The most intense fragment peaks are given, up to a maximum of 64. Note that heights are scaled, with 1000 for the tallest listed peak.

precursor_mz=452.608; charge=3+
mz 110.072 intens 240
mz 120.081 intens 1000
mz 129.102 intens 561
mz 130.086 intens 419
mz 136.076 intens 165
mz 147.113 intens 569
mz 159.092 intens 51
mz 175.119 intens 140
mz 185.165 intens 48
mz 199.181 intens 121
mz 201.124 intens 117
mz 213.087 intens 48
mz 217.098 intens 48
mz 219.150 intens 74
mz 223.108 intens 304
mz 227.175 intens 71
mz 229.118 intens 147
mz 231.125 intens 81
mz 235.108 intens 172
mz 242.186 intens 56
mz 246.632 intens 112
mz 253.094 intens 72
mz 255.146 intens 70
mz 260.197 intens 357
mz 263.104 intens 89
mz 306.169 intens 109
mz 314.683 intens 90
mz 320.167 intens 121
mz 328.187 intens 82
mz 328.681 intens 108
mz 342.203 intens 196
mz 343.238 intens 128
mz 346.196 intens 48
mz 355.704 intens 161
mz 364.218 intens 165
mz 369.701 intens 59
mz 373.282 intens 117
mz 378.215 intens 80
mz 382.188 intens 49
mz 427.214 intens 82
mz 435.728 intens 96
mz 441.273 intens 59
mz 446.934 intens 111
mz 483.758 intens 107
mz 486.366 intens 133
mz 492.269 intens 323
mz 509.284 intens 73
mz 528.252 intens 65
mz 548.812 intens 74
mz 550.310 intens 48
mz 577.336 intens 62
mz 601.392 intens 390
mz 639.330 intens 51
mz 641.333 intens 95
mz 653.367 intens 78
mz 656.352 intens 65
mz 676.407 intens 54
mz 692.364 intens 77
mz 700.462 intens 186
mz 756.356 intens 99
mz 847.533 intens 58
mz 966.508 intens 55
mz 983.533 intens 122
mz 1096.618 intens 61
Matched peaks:
m/z 110.072: imm. H
m/z 120.081: imm. F
m/z 129.102: b(2)++
m/z 130.086: y(1)-NH3
m/z 147.113: y(1)
m/z 199.181: int LI-CO
m/z 201.124: int DL-CO
m/z 227.175: int LI
m/z 229.118: int DL
m/z 235.108: int DF-CO
m/z 242.186: y(2)-H2O
m/z 246.632: b(4)-NH3++
m/z 253.094: int HD
m/z 255.146: b(4)++
m/z 260.197: y(2)
m/z 263.104: int DF
m/z 320.167: b(5)-NH3++
m/z 328.187: int VDL
m/z 328.681: b(5)++
m/z 342.203: int DLI
m/z 369.701: b(6)-NH3++
m/z 373.282: y(3)
m/z 378.215: b(6)++
m/z 427.214: b(7)-NH3++
m/z 435.728: b(7)++
m/z 441.273: int VDLI
m/z 446.934: prec-NH3+++
m/z 483.758: b(8)-NH3++
m/z 486.366: y(4)
m/z 492.269: b(8)++
m/z 509.284: b(4)
m/z 548.812: b(9)++
m/z 550.310: y(9)++
m/z 601.392: y(5)
m/z 639.330: b(5)-NH3
m/z 656.352: b(5)
m/z 700.462: y(6)
m/z 847.533: y(7)
m/z 966.508: b(8)-NH3
m/z 983.533: b(8)
m/z 1096.618: b(9)
What it could be: {"KKHDFVDLIIK": "99%"}
PTMs: none | Formula: C64H106N16O16 | Monoisotopic mass: 1354.7973 Da | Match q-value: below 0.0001 | Organism: Homo sapiens

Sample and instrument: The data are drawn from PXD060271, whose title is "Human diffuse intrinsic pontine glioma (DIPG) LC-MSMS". The sample under study is from Homo sapiens. The study examines how H3.3K27M oncohistones drive CREB5/ID1 expression to sustain stem-like states in diffuse intrinsic pontine glioma (DIPG) cells, and how CREB5 works with the chromatin remodeler BRG1. This dataset is an anti-Flag immunoprecipitation mass spectrometry experiment in DIPG cells, comparing a Flag-tagged bait with an empty vector control. Peptides were produced with trypsin as the protease. For these measurements the instrument was Q Exactive HF and fragmentation was done by HCD.